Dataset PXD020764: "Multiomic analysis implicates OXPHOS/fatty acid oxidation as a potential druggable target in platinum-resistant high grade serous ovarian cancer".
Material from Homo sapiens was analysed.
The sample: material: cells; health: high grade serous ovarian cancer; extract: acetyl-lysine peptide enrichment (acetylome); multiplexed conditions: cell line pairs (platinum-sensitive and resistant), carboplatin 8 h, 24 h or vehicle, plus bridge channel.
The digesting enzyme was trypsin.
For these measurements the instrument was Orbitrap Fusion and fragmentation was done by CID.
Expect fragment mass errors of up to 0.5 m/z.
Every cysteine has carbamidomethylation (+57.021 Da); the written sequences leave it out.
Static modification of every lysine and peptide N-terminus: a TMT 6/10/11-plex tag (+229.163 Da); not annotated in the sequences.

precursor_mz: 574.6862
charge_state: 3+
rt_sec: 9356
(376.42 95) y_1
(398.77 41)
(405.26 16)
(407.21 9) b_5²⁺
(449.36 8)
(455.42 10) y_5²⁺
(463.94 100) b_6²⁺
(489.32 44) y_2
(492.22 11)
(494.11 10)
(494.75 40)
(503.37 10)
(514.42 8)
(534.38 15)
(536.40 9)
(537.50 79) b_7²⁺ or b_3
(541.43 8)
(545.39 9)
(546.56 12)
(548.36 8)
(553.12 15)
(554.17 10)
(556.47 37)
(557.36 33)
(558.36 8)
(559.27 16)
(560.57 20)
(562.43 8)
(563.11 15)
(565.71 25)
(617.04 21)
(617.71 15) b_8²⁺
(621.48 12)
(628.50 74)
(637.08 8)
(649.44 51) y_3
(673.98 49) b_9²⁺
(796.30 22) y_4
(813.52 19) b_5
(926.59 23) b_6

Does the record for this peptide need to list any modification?
No, none to report.

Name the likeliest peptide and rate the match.
* LPPYLIFCIK [confident, 99%]

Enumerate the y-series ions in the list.
y1, y2, y3, y4 and y5.

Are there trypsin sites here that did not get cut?
Count: 0.

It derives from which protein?
Ubiquitin carboxyl-terminal hydrolase 39 (USP39, Q53GS9), residues 446 to 455.